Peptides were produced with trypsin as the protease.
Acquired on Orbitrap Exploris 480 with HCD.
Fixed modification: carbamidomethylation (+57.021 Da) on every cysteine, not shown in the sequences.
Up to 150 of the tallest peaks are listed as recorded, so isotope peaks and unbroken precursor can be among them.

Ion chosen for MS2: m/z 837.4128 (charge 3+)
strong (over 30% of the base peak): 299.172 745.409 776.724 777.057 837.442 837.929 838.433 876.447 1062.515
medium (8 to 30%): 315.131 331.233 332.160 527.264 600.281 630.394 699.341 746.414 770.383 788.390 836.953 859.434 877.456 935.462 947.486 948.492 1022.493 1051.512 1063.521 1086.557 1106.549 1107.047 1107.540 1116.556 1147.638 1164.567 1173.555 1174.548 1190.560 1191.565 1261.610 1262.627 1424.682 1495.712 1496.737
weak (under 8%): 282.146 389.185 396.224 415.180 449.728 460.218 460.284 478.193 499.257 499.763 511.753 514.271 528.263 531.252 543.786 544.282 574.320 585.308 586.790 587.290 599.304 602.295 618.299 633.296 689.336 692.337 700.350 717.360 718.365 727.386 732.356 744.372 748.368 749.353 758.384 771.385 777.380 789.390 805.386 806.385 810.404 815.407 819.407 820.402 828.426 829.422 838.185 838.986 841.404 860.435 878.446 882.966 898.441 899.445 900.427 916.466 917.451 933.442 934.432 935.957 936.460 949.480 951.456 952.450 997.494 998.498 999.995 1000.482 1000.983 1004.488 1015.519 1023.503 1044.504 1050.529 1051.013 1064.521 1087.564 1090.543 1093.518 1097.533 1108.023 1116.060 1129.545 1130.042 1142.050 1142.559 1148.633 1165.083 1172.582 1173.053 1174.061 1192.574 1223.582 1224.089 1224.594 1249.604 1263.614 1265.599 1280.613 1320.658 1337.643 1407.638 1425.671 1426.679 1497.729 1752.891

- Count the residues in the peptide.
  25 residues long.

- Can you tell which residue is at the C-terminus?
  It is lysine (K).

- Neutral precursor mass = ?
  From (m/z − 1.00728) × 3 we get 2509.217 Da.

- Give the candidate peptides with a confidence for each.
  1. NIAPAYGAGTVAYAQDAMN[+0.9840]GLELAK - 99%

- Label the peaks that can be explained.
  745.409 y7, 299.172 b3, 876.447 y8, 1062.515 y10, 947.486 y9, 1261.610 y12, 1173.555 y11-NH3, 1063.521 y10 iso1, 1190.560 y11, 746.414 y7 iso1, 948.492 y9 iso1, 1022.493 y20(2+), 1086.557 b12, 877.456 y8 iso1, 1424.682 y13, 1107.047 y22(2+) iso1, 1495.712 y14, 1106.549 y22(2+), 315.131 internal-AQD, 331.233 y3, 1174.548 y11-NH3 iso1, 1191.565 y11 iso1, 332.160 internal-PAY, 859.434 y8-NH3, 1107.540 y22(2+) iso2, 1015.519 b11, 1064.521 y10 iso2, 898.441 b10-H2O, 460.218 internal-PAYGA, 1087.564 b12 iso1, 758.384 b8, 282.146 b3-NH3, 587.290 y11-H2O(2+) iso1, 1192.574 y11 iso2, 916.466 b10, 815.407 b9, 460.284 y4, 860.435 y8-NH3 iso1, 1320.658 b14, 1142.050 y23(2+), 478.193 internal-YAQD, 1249.604 b13, 1097.533 y22-H2O(2+), 748.368 y14(2+), 389.185 internal-PAYG, 396.224 b4, 1044.504 y10-H2O, 586.790 y11-H2O(2+), 1142.559 y23(2+) iso1, 415.180 internal-N[+0.9840]GLE, 1407.638 y13-NH3, 899.445 b10-H2O iso1

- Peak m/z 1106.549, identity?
  The peak at m/z 1106.549 is y22(2+): the last 22 residues (PAYGAGTVAYAQDAMNGLELAK), charge 2+.

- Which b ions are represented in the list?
  b3, b4, b8, b9, b10, b11, b12, b13 and b14.

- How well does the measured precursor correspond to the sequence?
  Referenced to the computed m/z of 837.4126, the error is +0.3 ppm.